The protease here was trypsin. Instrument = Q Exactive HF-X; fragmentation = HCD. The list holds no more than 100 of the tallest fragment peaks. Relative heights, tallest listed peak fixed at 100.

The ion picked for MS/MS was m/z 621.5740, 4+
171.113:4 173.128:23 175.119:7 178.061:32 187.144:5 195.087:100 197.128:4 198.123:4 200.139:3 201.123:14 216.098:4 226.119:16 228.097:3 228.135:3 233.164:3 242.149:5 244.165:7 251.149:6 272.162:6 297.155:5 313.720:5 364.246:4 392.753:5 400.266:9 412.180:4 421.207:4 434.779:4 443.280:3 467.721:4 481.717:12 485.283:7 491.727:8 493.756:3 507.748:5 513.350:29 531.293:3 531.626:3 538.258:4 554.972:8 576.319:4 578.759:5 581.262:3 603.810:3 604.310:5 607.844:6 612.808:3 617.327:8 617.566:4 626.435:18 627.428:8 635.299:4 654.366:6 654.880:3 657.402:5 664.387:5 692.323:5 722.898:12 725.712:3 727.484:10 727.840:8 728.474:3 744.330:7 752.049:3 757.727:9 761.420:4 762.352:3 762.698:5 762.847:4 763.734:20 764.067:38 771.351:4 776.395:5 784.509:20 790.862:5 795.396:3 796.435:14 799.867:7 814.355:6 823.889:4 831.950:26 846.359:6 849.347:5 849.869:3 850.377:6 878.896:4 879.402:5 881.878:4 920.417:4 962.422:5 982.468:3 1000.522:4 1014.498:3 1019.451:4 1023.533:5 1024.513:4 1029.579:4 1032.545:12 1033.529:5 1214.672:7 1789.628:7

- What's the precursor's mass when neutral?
  Evaluating 4 × (m/z − 1.00728) gives 2482.267 Da.

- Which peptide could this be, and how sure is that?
  GHPQADENLGHLGGASGTGTLLRPK
Conf.: firm

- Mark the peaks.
  171.113 = internal LG, 195.087 = b2+, 198.123 = internal PQ-CO, 200.139 = internal NL-CO, 216.098 = internal GAS, 226.119 = internal PQ, 228.135 = internal NL, 244.165 = y2+, 251.149 = internal HL, 272.162 = internal GTL, 297.155 = internal PQA, 313.720 = y5++, 364.246 = y6++, 392.753 = y7++, 400.266 = y3+, 412.180 = internal PQAD, 443.280 = y8++, 481.717 = b9++, 513.350 = y4+, 578.759 = b11++, 607.844 = y13++, 626.435 = y5+, 635.299 = b12++, 664.387 = y14++, 692.323 = b14++, 727.484 = y6+, 727.840 = b15++, 761.420 = y16++, 762.352 = b16-H2O++, 762.847 = b16-NH3++, 763.734 = y23+++, 764.067 = y23+++ iso1, 771.351 = b16++, 784.509 = y7+, 790.862 = b17-H2O++, 799.867 = b17++, 849.347 = b8+, 878.896 = b19++, 879.402 = b19++ iso1, 920.417 = b20-H2O++, 962.422 = b9+, 1019.451 = b10+, 1023.533 = y21-H2O++, 1032.545 = y21++, 1214.672 = y13+

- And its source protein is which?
  NHS-like protein 1 (NHSL1, Q5SYE7), residues 363 to 387.

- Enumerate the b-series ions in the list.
  b2, b8, b9, b10, b11, b12, b14, b15, b16, b17 and b19.